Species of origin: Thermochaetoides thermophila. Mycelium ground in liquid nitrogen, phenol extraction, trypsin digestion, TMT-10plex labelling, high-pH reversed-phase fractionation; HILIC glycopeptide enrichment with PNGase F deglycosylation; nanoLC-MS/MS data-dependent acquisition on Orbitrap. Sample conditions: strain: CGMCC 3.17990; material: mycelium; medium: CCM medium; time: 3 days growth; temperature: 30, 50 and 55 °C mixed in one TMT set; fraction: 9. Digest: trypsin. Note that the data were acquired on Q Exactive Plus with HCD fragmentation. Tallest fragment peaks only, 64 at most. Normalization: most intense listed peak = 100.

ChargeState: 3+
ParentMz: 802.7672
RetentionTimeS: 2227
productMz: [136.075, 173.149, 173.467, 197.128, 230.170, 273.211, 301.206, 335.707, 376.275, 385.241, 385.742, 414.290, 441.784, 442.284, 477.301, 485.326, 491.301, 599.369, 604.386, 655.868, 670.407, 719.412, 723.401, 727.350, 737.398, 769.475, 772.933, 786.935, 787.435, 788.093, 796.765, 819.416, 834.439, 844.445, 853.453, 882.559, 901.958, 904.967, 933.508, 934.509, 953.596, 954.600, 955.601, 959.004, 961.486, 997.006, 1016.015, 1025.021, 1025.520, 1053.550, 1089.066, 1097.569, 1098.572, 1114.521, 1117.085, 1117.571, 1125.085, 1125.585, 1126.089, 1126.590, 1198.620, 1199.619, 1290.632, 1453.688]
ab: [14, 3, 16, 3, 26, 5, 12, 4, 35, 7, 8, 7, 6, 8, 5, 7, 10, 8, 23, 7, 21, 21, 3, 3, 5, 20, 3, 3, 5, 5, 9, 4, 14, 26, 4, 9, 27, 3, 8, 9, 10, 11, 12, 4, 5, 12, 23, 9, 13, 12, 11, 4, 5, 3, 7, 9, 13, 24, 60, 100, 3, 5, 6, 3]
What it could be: none found